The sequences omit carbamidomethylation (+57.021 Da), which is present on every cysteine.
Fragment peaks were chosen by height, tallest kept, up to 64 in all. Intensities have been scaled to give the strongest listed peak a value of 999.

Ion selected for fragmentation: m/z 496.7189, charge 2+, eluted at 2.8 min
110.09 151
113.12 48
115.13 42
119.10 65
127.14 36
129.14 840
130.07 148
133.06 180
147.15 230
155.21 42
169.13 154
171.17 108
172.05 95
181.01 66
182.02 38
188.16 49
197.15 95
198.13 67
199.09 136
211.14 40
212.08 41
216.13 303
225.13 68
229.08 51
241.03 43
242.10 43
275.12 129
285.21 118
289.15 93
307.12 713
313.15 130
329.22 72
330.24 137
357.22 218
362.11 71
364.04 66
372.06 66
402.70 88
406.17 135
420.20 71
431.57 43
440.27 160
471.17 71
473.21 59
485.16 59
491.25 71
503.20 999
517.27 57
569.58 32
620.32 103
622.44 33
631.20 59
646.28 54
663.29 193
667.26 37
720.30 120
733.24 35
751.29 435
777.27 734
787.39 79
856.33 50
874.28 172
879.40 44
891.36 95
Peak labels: 129.14 y(1)-H2O | 147.15 y(1) | 188.16 a(2) | 199.09 b(2)-NH3 | 216.13 b(2) | 289.15 y(2)-H2O | 307.12 y(2) | 313.15 b(4)-NH3 | 330.24 b(4) | 406.17 y(3) | 473.21 b(5)-NH3 | 503.20 y(4) | 646.28 y(5)-NH3 | 663.29 y(5) | 720.30 y(6) | 777.27 y(7) | 874.28 y(8)-NH3 | 891.36 y(8)
Possible peptides:
1. TNGGCPVCK: 0.99
Modifications: only the fixed ones; Calculated mass: 991.4215 Da; Explained intensity: 57%; Cleavages seen: 8 of 8; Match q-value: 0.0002; Order not shown by the fragments: none

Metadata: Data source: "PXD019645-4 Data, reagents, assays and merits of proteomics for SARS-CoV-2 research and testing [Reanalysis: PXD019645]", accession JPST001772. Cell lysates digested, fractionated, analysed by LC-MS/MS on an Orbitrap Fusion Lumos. The enzyme used for digestion was trypsin. Instrument of acquisition: Orbitrap Fusion Lumos. MS2 resolution: low (0.5 m/z tolerance).